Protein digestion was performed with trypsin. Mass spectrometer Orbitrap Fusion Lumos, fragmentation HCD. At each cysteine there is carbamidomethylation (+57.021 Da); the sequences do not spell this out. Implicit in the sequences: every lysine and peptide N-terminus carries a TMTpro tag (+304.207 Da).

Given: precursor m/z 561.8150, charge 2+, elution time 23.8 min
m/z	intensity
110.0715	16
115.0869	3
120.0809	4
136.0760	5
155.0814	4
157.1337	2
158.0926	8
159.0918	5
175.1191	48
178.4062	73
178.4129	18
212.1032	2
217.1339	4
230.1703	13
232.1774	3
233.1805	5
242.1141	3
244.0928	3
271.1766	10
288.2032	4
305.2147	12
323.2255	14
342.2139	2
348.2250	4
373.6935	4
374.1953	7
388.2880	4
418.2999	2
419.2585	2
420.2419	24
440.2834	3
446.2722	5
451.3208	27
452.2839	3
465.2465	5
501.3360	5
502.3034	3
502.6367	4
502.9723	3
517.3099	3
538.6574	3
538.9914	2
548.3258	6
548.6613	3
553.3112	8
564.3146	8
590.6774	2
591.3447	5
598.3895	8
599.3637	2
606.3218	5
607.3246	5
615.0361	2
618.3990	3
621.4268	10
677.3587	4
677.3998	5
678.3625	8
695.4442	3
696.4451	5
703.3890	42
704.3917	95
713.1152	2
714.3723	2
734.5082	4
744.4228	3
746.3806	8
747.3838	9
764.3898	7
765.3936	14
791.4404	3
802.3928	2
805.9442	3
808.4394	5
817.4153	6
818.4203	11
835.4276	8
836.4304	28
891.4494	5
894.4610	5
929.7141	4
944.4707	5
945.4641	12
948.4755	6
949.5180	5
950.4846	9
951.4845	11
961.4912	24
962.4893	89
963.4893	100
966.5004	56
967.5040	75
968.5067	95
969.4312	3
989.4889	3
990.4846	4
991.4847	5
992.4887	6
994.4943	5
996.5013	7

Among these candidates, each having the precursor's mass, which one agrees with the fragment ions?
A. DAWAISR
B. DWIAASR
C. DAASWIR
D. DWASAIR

D, which is DWASAIR. Ion matches (b and y): 5 for A, 5 for B, 5 for C and 10 for D.

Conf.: almost certain, 99%
Explained peaks:
y1: 175.1191
y6: 703.3890
b1: 420.2419
intact tag: 305.2147
y2-NH3: 271.1766
b5: 835.4276
y1-NH3: 158.0926
b4-H2O: 746.3806
b4: 764.3898
b5-H2O: 817.4153
y4: 446.2722
b2: 606.3218
imm W: 159.0918
y2: 288.2032
b3: 677.3587
y5: 517.3099
y3-NH3: 342.2139